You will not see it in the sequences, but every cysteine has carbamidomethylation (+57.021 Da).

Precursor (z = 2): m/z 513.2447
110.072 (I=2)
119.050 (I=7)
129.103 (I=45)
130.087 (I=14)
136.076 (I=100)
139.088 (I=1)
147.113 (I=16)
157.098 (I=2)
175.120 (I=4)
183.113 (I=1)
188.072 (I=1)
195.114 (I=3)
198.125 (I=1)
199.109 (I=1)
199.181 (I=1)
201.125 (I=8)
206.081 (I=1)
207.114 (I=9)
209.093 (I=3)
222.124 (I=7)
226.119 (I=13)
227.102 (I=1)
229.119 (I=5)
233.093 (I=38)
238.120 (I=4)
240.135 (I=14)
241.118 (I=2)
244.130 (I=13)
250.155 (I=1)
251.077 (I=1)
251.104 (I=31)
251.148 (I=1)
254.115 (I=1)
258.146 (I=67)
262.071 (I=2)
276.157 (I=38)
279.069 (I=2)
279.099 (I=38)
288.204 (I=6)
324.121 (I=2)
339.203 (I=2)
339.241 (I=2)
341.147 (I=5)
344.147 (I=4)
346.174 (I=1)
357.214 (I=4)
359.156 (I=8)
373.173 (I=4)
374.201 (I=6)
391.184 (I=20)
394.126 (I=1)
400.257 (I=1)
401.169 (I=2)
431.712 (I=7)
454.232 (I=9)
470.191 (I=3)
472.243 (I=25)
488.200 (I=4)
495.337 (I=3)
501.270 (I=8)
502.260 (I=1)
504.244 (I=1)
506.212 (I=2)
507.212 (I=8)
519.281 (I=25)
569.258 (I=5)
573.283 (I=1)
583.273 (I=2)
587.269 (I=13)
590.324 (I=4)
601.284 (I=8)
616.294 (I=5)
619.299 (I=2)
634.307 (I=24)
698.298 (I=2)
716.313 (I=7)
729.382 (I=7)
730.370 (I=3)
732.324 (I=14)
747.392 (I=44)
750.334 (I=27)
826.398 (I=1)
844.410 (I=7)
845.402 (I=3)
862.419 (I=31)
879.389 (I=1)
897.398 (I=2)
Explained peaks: 147.113 y1, 276.157 y2, 391.184 y3, 519.281 y4, 634.307 y5, 747.392 y6, 374.201 y6++, 862.419 y7, 431.712 y7++, 279.099 b2, 507.212 b4, 750.334 b6, 129.103 y1-H2O, 130.087 y1-NH3, 258.146 y2-H2O, 373.173 y3-H2O, 501.270 y4-H2O, 616.294 y5-H2O, 729.382 y6-H2O, 730.370 y6-NH3, 844.410 y7-H2O, 732.324 b6-H2O, 251.104 a2, 504.244 precursor-H2O++, 201.125 internal DL-CO, 229.119 internal DL, 244.130 internal DK, 344.147 internal DLD, 357.214 internal LDK, 359.156 internal DKD, 472.243 internal DLDK, 488.200 internal DKDE, 136.076 immonium Y
Top candidate: YDLDKDEK
Assignment confidence: 99%
Formula: C44H68N10O18 | Mass error: +3.5 ppm | Intensity explained: 76% | Bonds covered: 7 of 7 | Species: Homo sapiens

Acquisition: The analysed material came from Homo sapiens. Fragmentation method: HCD.